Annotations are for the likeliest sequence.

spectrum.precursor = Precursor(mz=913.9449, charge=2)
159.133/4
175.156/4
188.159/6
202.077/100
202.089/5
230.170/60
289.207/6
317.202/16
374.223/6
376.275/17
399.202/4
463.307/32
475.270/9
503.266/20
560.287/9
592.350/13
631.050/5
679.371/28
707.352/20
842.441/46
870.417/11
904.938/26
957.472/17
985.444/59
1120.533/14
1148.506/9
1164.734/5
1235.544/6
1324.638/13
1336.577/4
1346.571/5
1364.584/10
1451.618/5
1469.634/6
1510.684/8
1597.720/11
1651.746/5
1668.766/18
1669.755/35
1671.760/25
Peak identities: [(230.17, "tag ion"), (289.21, "a1"), (317.20, "b1"), (374.22, "b2"), (376.28, "y1"), (463.31, "y2"), (475.27, "a3"), (503.27, "b3"), (560.29, "b4"), (592.35, "y3"), (707.35, "b5"), (842.44, "y5"), (870.42, "b6"), (904.94, "p-H2O++"), (957.47, "y6"), (985.44, "b7"), (1120.53, "y7"), (1148.51, "b8"), (1235.54, "b9"), (1346.57, "b10-H2O"), (1364.58, "b10"), (1451.62, "b11"), (1510.68, "y11")]
Candidates:
1) [TMT6plex]-SGEGFYDYSESK[TMT6plex] [almost certain, 99%]
Mods: a TMT 6/10/11-plex tag on the N-terminus and a TMT 6/10/11-plex tag on K12
Formula: C76[13C]8H121N15[15N]2O28
Explained intensity: 60%
Residues whose order the peaks leave open: none

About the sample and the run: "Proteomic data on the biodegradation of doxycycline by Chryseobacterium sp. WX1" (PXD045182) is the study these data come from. Sample origin: Chryseobacterium sp. P567. Conditions of this sample: strain: WX1; material: cells; time: 24 h; medium: doxycycline degradation medium. Digestion of the proteins employed trypsin. Instrument and fragmentation method: Orbitrap Exploris 480, HCD.